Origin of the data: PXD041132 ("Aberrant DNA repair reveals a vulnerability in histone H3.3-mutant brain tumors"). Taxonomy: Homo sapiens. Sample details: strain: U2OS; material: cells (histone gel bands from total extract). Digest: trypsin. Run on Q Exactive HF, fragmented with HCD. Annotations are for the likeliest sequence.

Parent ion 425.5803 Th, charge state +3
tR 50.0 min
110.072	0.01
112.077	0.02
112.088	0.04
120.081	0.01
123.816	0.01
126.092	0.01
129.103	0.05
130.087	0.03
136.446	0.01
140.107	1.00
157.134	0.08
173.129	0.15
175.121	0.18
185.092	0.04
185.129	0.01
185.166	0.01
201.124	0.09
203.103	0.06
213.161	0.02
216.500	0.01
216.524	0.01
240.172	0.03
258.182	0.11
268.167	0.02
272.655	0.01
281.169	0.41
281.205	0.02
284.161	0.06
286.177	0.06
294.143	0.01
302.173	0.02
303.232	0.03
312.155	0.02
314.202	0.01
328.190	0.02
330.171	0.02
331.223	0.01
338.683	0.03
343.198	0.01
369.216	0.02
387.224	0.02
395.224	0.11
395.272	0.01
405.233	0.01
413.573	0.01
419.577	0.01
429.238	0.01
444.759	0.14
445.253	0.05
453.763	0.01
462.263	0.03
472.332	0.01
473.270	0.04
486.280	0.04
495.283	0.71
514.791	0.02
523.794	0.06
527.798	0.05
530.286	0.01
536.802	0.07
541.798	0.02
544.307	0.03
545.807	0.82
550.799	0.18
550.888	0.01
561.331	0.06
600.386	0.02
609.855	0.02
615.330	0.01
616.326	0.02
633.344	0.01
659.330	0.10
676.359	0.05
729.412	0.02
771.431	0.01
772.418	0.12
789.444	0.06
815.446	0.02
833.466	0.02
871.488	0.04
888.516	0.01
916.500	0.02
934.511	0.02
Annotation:
y1 +R: 175.121
y2 +R: 331.223
y3 +M: 462.263
y4 +V: 561.331
y4++: 281.169
y5 +D: 676.359
y5++: 338.683
y6 +L: 789.444
y6++: 395.224
y7 +V: 888.516
y7++: 444.759
y8++ +T: 495.283
y9++ +T: 545.807
b2 +K[Propionyl]T: 286.177
b3 +T: 387.224
y4-NH3: 544.307
y4-NH3++: 272.655
y5-NH3: 659.330
y5-NH3++: 330.171
y6-H2O: 771.431
y6-NH3: 772.418
y7-NH3: 871.488
y8-H2O++: 486.280
y9-H2O++: 536.802
b2-H2O: 268.167
b3-H2O: 369.216
b9-H2O++: 541.798
a1: 157.134
a2: 258.182
parent-H2O+++: 419.577
internal TV-CO: 173.129
internal TT-H2O: 185.092
internal VL-CO: 185.166
internal TV: 201.124
internal TT: 203.103
internal VL: 213.161
internal TTV-H2O: 284.161
internal TTV: 302.173
internal VLD: 328.190
internal TVLD: 429.238
imm. R-NH3: 112.088
Candidate peptides:
1) K[Propionyl]TTVLDVMRR [75%]
2) [Propionyl]-KTTVLDVMRR [15%]
Measured neutral mass: 1273.719 Da